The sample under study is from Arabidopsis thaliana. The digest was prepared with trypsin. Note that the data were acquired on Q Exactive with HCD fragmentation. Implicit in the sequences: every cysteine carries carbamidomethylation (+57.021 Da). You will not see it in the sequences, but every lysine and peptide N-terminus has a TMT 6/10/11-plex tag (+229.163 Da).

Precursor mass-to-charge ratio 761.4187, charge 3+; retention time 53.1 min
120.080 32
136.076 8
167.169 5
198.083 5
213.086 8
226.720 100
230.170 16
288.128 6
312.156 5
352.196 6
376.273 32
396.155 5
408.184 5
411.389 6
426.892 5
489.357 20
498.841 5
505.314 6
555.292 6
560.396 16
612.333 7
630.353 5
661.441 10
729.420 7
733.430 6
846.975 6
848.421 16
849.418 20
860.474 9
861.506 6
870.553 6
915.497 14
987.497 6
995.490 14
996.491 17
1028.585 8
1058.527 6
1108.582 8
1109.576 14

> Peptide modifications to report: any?
No, none to report.

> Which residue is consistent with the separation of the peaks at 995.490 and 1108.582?
Difference 113.092, in line with leucine or isoleucine (L/I) (residue mass 113.084).

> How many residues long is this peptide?
The peptide is 17 residues long.

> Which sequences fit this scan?
ASETTEFIIAEAETALK - 99%

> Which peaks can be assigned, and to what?
  120.080 imm. F
  230.170 cleaved tag
  376.273 y1
  489.357 y2
  560.396 y3
  661.441 y4
  848.421 b6
  861.506 y6
  995.490 b7
  996.491 b7 iso1
  1108.582 b8

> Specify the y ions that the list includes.
y1, y2, y3, y4 and y6.

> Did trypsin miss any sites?
Missed sites: 0.